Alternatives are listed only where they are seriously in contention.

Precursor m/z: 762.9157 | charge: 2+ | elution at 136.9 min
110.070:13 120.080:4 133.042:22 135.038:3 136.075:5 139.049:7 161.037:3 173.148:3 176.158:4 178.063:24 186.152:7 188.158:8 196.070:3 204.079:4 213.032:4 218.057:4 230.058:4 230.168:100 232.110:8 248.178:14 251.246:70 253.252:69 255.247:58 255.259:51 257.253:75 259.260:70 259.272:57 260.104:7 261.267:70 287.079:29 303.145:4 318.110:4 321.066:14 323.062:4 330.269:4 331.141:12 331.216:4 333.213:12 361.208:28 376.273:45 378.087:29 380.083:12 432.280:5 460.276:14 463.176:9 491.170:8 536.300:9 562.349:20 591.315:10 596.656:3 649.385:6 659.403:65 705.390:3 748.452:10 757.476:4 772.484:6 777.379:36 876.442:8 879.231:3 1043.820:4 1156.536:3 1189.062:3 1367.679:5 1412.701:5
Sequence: (tmt)-MVMADVLC(cam)K(tmt)
How sure: 99%
Mods: a TMT 6/10/11-plex tag on the N-terminus, carbamidomethylation on C8 and a TMT 6/10/11-plex tag on K9
Chemical formula: C60[13C]8H119N13[15N]2O17S3
Precursor error: -7.3 ppm
From protein: Leucyl aminopeptidase (MGAL_10B063438, A0A8B6EFR5)
Organism: Mytilus galloprovincialis
Order not shown by the fragments: A4-D5
Peaks accounted for: 376.273 y1+, 536.300 y2+, 649.385 y3+, 748.452 y4+, 361.208 b1+, 460.276 b2+, 591.315 b3+, 777.379 b5+, 876.442 b6+, 333.213 a1+, 432.280 a2+, 133.042 Imm-C(cam), 230.168 whole tag

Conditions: The material is from Mytilus galloprovincialis. Experimental condition: material: oocytes; multiplexed conditions: seawater control, DMSO 1.5 M, ethylene glycol 1.5 M, each cryoprotectant with flash freezing or monitored slow freezing; fraction: 7. Protein cleavage by trypsin. Measured on LTQ Orbitrap Elite.